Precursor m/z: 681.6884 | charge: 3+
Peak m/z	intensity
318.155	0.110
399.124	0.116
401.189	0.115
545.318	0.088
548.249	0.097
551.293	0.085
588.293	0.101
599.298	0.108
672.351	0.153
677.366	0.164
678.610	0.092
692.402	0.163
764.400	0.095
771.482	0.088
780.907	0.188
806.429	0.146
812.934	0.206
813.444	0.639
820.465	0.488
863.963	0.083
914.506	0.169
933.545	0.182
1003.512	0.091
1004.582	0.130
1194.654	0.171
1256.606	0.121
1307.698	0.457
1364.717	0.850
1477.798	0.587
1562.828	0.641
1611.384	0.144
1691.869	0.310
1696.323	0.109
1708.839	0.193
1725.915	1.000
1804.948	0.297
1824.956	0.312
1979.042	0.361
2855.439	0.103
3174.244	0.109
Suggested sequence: M(ox)AVTFIGN(deam)STAIQELFKR (highly likely)
PTMs: oxidation on M1 and deamidation on N8 | Theoretical neutral mass: 2042.0507 Da | Mass error: -3.6 ppm | Protein match: Tubulin beta chain (TUBB, P07437) | Protein positions: 363-380 | Species: Homo sapiens
Ion assignments: b4-H2O = 401.189, b5-H2O = 548.249, y5 = 692.402, y14^2 = 812.934, y6 = 820.465, y7 = 933.545, y8 = 1004.582, y11 = 1307.698, y12 = 1364.717, y13 = 1477.798, y15 = 1725.915, b17-CH4SO = 1804.948, y16 = 1824.956

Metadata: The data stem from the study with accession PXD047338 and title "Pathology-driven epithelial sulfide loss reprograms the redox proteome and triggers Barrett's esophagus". Organism of origin: Homo sapiens. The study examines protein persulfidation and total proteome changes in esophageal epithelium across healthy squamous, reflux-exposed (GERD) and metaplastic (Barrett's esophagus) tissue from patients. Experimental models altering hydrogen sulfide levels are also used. The sample: material: esophageal biopsy. Proteolysis: trypsin. Acquired on timsTOF Pro 2.